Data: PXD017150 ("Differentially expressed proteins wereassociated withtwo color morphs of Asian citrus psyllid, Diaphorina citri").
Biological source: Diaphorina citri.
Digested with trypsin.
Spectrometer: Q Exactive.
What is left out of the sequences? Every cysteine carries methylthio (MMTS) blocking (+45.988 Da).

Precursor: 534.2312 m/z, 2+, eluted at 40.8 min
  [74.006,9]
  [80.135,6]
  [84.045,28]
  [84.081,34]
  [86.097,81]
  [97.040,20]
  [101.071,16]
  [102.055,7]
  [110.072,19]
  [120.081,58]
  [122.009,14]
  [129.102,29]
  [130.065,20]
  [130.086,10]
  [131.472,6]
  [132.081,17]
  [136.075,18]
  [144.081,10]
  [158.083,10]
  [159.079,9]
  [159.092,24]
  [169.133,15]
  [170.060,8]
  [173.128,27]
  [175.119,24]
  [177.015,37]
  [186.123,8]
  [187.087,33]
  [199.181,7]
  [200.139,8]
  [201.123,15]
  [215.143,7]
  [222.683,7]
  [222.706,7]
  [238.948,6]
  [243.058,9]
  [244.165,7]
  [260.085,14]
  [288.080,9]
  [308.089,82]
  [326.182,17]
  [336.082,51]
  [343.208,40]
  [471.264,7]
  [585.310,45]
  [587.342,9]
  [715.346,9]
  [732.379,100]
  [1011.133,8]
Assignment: CWFNQPAR
Est. probability: 99%
Chemical formula: C47H66N14O11S2 | Calculated mass: 1066.4477 Da | Precursor error: +0.1 ppm | Explained intensity: 49% | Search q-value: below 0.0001 | Taxon: Diaphorina citri
What each peak is: 84.045 Q-NH3 immonium, 101.071 Q immonium, 120.081 F immonium, 122.009 a1+, 159.092 W immonium, 175.119 y1+, 308.089 a2+, 326.182 y3-NH3+, 336.082 b2+, 343.208 y3+, 471.264 y4+, 585.310 y5+, 715.346 y6-NH3+, 732.379 y6+